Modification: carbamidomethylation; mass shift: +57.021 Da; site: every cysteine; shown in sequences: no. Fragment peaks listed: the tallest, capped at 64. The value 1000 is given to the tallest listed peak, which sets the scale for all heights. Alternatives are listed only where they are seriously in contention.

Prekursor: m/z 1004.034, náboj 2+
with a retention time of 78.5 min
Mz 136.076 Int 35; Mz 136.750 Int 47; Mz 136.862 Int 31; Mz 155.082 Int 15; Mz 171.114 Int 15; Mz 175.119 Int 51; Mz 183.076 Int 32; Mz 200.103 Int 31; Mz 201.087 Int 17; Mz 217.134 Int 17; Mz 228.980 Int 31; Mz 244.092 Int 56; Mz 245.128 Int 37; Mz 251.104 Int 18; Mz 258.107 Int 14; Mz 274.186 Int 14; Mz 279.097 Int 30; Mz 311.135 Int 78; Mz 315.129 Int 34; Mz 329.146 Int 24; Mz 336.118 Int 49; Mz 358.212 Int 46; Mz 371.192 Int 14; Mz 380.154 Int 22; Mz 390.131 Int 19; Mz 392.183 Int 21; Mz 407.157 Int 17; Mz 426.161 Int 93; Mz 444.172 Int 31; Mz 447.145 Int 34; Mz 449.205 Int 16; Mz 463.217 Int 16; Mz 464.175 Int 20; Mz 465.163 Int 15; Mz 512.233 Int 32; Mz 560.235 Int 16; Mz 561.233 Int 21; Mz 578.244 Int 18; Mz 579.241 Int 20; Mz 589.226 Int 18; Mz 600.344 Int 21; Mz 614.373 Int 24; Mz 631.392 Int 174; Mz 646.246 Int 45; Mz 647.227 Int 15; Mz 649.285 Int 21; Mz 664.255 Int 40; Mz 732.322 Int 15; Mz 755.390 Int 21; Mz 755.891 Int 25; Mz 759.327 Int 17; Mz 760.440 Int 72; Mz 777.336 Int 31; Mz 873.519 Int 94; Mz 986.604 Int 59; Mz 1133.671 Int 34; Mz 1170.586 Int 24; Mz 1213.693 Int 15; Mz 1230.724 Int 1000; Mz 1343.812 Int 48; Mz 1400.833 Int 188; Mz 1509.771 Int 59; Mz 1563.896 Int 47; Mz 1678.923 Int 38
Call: EAQDYGLPFIIEPLFVR [secure]
Calculated monoisotopic mass: 2006.0513 Da | Intensity explained: 83% | Cleavages seen: 13 of 16 | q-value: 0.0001 | Residues the ladder does not order: E1-A2, P13-F15
Peak assignments:
m/z 175.119: y_1
m/z 274.186: y_2
m/z 631.392: y_5
m/z 760.440: y_6
m/z 873.519: y_7
m/z 986.604: y_8
m/z 1133.671: y_9
m/z 1230.724: y_10
m/z 1343.812: y_11
m/z 1400.833: y_12
m/z 1563.896: y_13
m/z 1678.923: y_14
m/z 201.087: b_2
m/z 329.146: b_3
m/z 444.172: b_4
m/z 664.255: b_6
m/z 777.336: b_7
m/z 614.373: y_5-NH3
m/z 1213.693: y_10-NH3
m/z 183.076: b_2-H2O
m/z 311.135: b_3-H2O
m/z 426.161: b_4-H2O
m/z 589.226: b_5-H2O
m/z 646.246: b_6-H2O
m/z 647.227: b_6-NH3
m/z 759.327: b_7-H2O
m/z 171.114: GL internal
m/z 200.103: AQ internal
m/z 217.134: PF-CO internal
m/z 244.092: QD internal
m/z 245.128: PF internal
m/z 251.104: DY-CO internal
m/z 279.097: DY internal
m/z 315.129: AQD internal
m/z 336.118: DYG internal
m/z 358.212: LPF internal
m/z 407.157: QDY internal
m/z 449.205: DYGL internal
m/z 464.175: QDYG internal
m/z 136.076: Y immonium

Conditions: Enzyme used for proteolysis: trypsin. Acquired on Orbitrap Exploris 480 with HCD.